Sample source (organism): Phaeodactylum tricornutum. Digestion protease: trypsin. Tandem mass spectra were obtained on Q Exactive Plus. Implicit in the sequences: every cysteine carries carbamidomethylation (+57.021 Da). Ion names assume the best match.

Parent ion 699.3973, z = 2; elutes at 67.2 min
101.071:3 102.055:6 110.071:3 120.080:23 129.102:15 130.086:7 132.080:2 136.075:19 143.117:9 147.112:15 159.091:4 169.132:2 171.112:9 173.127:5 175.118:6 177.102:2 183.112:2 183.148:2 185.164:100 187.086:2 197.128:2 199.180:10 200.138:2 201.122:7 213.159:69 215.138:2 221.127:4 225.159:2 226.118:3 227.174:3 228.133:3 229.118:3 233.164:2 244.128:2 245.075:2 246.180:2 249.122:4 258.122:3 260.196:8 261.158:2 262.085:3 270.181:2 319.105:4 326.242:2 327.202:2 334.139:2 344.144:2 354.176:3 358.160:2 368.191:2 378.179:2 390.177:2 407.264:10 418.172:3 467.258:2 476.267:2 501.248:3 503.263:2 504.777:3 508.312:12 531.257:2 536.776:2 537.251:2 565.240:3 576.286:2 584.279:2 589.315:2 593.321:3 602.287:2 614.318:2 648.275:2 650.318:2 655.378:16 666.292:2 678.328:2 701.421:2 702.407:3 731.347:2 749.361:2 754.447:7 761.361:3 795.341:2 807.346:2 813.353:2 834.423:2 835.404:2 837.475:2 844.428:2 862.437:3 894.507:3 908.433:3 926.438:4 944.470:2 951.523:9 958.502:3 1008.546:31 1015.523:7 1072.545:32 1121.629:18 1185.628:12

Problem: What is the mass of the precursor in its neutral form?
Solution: M = (m/z − 1.00728) × 2 = 1396.780 Da.

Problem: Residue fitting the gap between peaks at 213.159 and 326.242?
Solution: The residue matching the gap of 113.083 is leucine or isoleucine (L/I), residue mass 113.084.

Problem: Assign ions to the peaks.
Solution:
y1+ +K	147.112
y2+ +L	260.196
y3+ +F	407.264
y4+ +T	508.312
y5+ +F	655.378
y6+ +V	754.447
y8+ +GM[+15.9949]	958.502
y9+ +G	1015.523
y10+ +G	1072.545
y10++	536.776
y11+ +I	1185.628
y11++	593.321
b2+ +VI	213.159
b3+ +I	326.242
y1-H2O+	129.102
y1-NH3+	130.086
y8-CH4SO+	894.507
y9-CH4SO+	951.523
y10-CH4SO+	1008.546
y10-CH4SO++	504.777
y11-CH4SO+	1121.629
a2+	185.164
internal IG-CO	143.117
internal IG	171.112
internal II-CO	199.180
internal FT-CO	221.127
internal II	227.174
internal IGG	228.133
internal FL-CO	233.164
internal FT	249.122
internal FL	261.158
internal GGM[+15.9949]	262.085
internal GGGM[+15.9949]	319.105
imm(F)	120.080

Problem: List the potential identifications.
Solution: VIIGGGM[+15.9949]VFTFLK 99%

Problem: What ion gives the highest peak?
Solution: You are looking at a2+ at m/z 185.164, which corresponds to the first 2 residues (VI), charge 1+, minus CO.

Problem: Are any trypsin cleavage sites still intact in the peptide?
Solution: It has none.

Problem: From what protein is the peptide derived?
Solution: Phosphoglycerate kinase (PGK1, Q9M7P7), residues 259 to 271.

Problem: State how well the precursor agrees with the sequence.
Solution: The error is +0.9 ppm, given a calculated m/z of 699.3967.